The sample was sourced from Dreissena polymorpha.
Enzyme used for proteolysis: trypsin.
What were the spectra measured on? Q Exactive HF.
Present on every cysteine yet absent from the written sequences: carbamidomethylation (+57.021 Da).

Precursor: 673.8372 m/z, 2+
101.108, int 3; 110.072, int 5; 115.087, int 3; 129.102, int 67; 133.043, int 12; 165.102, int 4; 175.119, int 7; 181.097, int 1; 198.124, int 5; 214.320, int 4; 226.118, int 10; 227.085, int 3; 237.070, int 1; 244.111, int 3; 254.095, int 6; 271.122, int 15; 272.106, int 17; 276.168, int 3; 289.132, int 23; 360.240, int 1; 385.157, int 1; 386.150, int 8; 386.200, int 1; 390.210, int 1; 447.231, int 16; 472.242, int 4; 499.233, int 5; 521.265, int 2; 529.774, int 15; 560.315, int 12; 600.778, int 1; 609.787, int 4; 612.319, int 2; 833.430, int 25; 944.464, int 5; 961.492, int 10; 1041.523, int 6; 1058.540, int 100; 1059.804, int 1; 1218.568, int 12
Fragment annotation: 101.108 -> a1; 133.043 -> C(cam) immonium; 175.119 -> y1; 198.124 -> int(PQ-CO); 226.118 -> int(PQ); 271.122 -> b2-H2O; 272.106 -> b2-NH3; 276.168 -> y2; 289.132 -> b2; 386.150 -> int(CPQ); 386.200 -> int(IGNT); 390.210 -> y3; 447.231 -> y4; 472.242 -> y8-H2O^2; 499.233 -> int(PQCL); 521.265 -> y9-NH3^2; 529.774 -> y9^2; 560.315 -> y5; 600.778 -> y10-H2O^2; 609.787 -> y10^2; 612.319 -> int(PQCLI); 833.430 -> y7; 944.464 -> y8-NH3; 961.492 -> y8; 1041.523 -> y9-NH3; 1058.540 -> y9; 1218.568 -> y10
Leading candidate: KCPQCLIGNTR
Confidence in the match: 0.99
Formula: C54H95N19O17S2
Theoretical neutral mass: 1345.6595 Da
Error: +0.3 ppm
Bond coverage: 9 of 10
From protein: Uncharacterized protein (DPMN_031324, A0A9D4RH80)
Protein positions: 1301-1311
Species: Dreissena polymorpha
Precursor neutral mass: 1345.660 Da